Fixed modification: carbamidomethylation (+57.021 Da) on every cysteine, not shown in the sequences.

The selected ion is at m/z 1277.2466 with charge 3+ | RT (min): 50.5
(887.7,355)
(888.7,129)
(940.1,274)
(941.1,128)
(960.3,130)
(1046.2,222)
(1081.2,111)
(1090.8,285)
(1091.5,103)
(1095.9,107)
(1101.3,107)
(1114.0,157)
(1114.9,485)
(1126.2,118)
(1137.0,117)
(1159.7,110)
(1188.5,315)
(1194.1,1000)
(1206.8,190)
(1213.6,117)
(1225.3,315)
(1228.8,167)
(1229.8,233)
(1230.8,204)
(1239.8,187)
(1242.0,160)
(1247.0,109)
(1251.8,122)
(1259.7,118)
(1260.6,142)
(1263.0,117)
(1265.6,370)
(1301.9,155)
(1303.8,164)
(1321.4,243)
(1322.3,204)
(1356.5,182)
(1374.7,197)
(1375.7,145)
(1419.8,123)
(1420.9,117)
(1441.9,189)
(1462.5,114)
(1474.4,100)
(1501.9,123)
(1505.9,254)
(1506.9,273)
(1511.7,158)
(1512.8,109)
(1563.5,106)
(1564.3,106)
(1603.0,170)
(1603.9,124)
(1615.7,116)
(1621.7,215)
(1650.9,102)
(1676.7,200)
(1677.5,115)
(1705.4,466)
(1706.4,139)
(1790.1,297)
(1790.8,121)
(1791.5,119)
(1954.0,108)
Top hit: LHGLGPEDEGIYHCAPSAWVQ[Deamidated]HADYSWYQAGSAR
Reliability: 65%
Observed mass: 3828.718 Da
Fragment ions: y32^3 1194.1, y30^2 1705.4, y10 1188.5, y32^2 1790.1, b19^2 1046.2, b28^2 or a15 1621.7, y12 1374.7, y21^2 1206.8, y25^2 1441.9, y33^3 1239.8, y23^2 or y12-H2O 1356.5, b22^2 1228.8, y13 1511.7, y12 isotope 1375.7, y13 isotope 1512.8, b20^2 1095.9

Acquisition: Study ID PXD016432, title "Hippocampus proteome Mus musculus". Taxon: Mus musculus. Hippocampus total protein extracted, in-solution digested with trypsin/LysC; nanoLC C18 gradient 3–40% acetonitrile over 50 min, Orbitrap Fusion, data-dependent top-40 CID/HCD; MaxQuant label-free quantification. Protein cleavage by trypsin. Fragmentation: CID; instrument: Orbitrap Fusion ETD. Low-resolution MS/MS; allow 0.5 m/z on fragment masses.